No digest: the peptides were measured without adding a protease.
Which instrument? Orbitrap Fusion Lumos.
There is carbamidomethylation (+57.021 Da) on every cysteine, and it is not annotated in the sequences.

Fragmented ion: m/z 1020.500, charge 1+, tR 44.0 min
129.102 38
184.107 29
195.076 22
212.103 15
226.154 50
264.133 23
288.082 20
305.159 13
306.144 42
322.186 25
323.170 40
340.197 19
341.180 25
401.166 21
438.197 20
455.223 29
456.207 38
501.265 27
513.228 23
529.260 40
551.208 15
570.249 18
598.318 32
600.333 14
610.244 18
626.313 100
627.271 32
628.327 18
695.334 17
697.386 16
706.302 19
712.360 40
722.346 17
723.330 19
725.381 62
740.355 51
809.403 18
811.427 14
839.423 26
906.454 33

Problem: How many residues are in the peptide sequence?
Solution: It contains 9 residues.

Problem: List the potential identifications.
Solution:
- NPKDDGIVY | 99%

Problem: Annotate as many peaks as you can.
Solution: a2 (184.107), b2 (212.103), internal DDG (288.082), b3 (340.197), internal PKD (341.180), internal DDGI (401.166), b4-NH3 (438.197), b4 (455.223), internal PKDD (456.207), internal PKDDG (513.228), b5 (570.249), b6-NH3 (610.244), internal PKDDGI (626.313), b6 (627.271), a7 (712.360), b7-H2O (722.346), b7-NH3 (723.330), b7 (740.355), y7 (809.403), a8 (811.427), b8 (839.423), y8 (906.454)

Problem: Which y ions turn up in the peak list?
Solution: y7 and y8.

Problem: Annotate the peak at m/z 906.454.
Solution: The ion observed at m/z 906.454 is y8. It represents the last 8 residues (PKDDGIVY), charge 1+.

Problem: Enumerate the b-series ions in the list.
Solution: b2, b3, b4, b5, b6, b7 and b8.

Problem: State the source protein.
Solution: Paired immunoglobulin-like type 2 receptor alpha (PILRA, Q9UKJ1, Homo sapiens), residues 261 to 269.